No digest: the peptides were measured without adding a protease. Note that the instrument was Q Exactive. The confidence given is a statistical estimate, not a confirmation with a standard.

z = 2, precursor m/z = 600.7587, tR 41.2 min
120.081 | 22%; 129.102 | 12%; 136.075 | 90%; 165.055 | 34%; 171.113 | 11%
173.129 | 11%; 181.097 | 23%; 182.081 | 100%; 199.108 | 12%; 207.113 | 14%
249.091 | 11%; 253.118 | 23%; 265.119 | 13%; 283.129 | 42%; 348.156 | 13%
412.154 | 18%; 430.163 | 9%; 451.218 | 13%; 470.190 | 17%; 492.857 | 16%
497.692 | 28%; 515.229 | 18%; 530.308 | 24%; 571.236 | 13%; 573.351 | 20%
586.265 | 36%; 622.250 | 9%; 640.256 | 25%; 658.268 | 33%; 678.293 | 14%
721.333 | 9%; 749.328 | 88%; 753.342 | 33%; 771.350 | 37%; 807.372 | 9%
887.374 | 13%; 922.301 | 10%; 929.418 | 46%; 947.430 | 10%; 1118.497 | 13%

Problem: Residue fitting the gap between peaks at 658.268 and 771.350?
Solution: Measured gap 113.082 versus residue mass 113.084: a match to leucine or isoleucine (L/I).

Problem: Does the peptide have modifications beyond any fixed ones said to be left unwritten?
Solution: Yes. Modification entry: oxidation on M8.

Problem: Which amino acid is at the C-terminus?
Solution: Tyrosine [Y].

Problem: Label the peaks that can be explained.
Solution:
m/z 182.081: y1
m/z 283.129: y2
m/z 430.163: y3
m/z 887.374: y7
m/z 199.108: b2
m/z 571.236: b5
m/z 658.268: b6
m/z 771.350: b7
m/z 265.119: y2-H2O
m/z 412.154: y3-H2O
m/z 181.097: b2-H2O
m/z 640.256: b6-H2O
m/z 753.342: b7-H2O
m/z 171.113: a2
m/z 249.091: M(+15.99)T internal
m/z 348.156: SIM(+15.99) internal
m/z 470.190: PDEQ internal
m/z 136.075: imm Y

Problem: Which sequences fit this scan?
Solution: TPDEQSIM(+15.99)TY
Estimated confidence: secure, 99%
Likely also present: APAQM(+15.99)AYPTAY [z=2] - y2 253.118, y4 451.218, b5 515.229, b6 586.265, b7 749.328, b9 947.430